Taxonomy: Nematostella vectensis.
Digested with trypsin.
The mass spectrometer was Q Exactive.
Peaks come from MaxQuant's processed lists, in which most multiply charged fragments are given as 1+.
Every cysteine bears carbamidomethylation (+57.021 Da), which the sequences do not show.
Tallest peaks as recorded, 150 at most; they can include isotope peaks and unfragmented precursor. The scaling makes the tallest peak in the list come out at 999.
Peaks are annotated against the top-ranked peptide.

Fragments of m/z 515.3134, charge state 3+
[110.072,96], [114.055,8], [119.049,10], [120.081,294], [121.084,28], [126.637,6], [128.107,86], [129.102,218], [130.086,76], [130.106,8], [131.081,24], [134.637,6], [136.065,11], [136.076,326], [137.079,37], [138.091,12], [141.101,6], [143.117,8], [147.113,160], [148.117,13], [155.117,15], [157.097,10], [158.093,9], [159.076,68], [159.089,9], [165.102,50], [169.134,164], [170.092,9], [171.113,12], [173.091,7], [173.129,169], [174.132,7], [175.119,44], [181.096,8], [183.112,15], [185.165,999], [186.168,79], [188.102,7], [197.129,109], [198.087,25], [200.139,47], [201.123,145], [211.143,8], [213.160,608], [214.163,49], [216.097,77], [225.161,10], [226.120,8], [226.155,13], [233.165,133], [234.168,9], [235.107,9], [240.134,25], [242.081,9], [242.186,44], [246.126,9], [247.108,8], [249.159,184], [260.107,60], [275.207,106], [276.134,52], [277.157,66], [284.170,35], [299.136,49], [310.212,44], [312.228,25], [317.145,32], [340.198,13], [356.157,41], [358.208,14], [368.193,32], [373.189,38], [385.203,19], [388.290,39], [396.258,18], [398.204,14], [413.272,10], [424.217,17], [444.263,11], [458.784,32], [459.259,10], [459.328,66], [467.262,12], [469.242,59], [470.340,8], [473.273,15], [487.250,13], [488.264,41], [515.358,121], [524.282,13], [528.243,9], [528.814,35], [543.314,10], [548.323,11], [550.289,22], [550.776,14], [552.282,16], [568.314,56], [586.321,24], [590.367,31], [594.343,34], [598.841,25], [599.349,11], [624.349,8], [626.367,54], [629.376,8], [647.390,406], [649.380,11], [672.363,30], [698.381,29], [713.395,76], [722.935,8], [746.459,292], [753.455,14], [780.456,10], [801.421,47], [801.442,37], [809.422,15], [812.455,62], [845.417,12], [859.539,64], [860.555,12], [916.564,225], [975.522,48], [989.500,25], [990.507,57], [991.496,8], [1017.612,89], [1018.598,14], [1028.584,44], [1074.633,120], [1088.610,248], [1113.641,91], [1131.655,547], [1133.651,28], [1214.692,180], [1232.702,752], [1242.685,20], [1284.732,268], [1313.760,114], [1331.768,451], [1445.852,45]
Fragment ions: 147.113: y1, 275.207: y2, 388.290: y3, 459.328: y4, 590.367: y5, 647.390: y6, 746.459: y7, 859.539: y8, 916.564: y9, 458.784: y9^2+, 1017.612: y10, 1074.633: y11, 1131.655: y12, 1232.702: y13, 1331.768: y14, 722.935: y15^2+, 213.160: b2, 312.228: b3, 413.272: b4, 129.102: y1-H2O, 130.086: y1-NH3, 528.814: y11-H2O^2+, 1113.641: y12-H2O, 1214.692: y13-H2O, 1313.760: y14-H2O, 780.456: b9-H2O, 185.165: a2, 131.081: TG-CO internal, 143.117: GL-CO internal, 157.097: VG internal, 159.076: TG internal, 171.113: GL internal, 173.129: VT-CO internal, 183.112: VT-H2O internal, 198.087: TGG-H2O internal, 201.123: VT internal, 216.097: TGG internal, 242.186: LK internal, 260.107: GMA internal, 317.145: TGGT internal, 373.189: GMAL internal, 444.263: MALK internal, 130.106: y1-H2O 13C, 148.117: y1 13C, 174.132: VT-CO internal 13C, 186.168: a2 13C, 214.163: b2 13C
Candidate: VLVTGGTGLVGMALKK (prob. 0.99)
Modified residues: none
Elemental formula: C69H126N18O19S
Theoretical neutral mass: 1542.9167 Da
Bonds covered: 15 of 15
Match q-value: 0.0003
Taxon: Nematostella vectensis
Order taken from the database: none